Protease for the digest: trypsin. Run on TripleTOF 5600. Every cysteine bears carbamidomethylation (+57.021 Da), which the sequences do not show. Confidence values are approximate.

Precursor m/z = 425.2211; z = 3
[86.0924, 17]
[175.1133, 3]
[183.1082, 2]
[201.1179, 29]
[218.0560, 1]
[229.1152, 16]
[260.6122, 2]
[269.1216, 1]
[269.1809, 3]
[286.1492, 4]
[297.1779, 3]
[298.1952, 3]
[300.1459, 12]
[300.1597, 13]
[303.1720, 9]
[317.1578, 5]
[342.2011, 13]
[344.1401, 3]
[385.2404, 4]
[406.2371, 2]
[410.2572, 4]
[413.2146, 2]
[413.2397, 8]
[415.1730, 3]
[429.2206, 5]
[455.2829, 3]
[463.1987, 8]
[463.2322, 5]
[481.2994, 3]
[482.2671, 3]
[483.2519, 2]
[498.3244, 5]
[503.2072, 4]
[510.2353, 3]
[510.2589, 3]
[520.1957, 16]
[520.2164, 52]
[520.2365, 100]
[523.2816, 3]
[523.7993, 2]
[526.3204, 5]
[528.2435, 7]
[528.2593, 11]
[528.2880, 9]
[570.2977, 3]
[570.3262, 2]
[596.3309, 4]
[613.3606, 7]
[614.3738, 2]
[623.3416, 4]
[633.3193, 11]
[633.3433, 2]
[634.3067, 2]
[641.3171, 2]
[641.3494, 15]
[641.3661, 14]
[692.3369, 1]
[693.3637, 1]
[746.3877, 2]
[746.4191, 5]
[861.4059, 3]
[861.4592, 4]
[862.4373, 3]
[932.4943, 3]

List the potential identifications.
DLLADLIGCQR
Posterior probability: 0.99
Other candidates: nothing close

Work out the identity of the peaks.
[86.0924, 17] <?>
[175.1133, 3] <?>
[183.1082, 2] <?>
[201.1179, 29] <?>
[218.0560, 1] <?>
[229.1152, 16] <b2>
[260.6122, 2] <?>
[269.1216, 1] <?>
[269.1809, 3] <?>
[286.1492, 4] <y2-NH3>
[297.1779, 3] <?>
[298.1952, 3] <?>
[300.1459, 12] <?>
[300.1597, 13] <?>
[303.1720, 9] <y2>
[317.1578, 5] <y5^2>
[342.2011, 13] <b3>
[344.1401, 3] <?>
[385.2404, 4] <a4>
[406.2371, 2] <?>
[410.2572, 4] <?>
[413.2146, 2] <?>
[413.2397, 8] <b4>
[415.1730, 3] <?>
[429.2206, 5] <?>
[455.2829, 3] <?>
[463.1987, 8] <?>
[463.2322, 5] <?>
[481.2994, 3] <?>
[482.2671, 3] <?>
[483.2519, 2] <?>
[498.3244, 5] <?>
[503.2072, 4] <y4-NH3>
[510.2353, 3] <?>
[510.2589, 3] <b5-H2O>
[520.1957, 16] <?>
[520.2164, 52] <?>
[520.2365, 100] <y4>
[523.2816, 3] <y9^2>
[523.7993, 2] <?>
[526.3204, 5] <?>
[528.2435, 7] <?>
[528.2593, 11] <b5>
[528.2880, 9] <?>
[570.2977, 3] <?>
[570.3262, 2] <?>
[596.3309, 4] <?>
[613.3606, 7] <?>
[614.3738, 2] <?>
[623.3416, 4] <b6-H2O>
[633.3193, 11] <y5>
[633.3433, 2] <?>
[634.3067, 2] <?>
[641.3171, 2] <?>
[641.3494, 15] <b6>
[641.3661, 14] <?>
[692.3369, 1] <?>
[693.3637, 1] <?>
[746.3877, 2] <y6>
[746.4191, 5] <?>
[861.4059, 3] <?>
[861.4592, 4] <?>
[862.4373, 3] <?>
[932.4943, 3] <?>

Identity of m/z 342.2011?
At m/z 342.2011: b3, corresponding to the first 3 residues (DLL), charge 1+.

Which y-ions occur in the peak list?
y2, y4, y5, y6 and y9.

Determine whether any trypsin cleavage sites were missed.
There are none.

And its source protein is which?
Serine/threonine-protein kinase PRP4 homolog (PRP4K, Q13523), residues 954 to 964.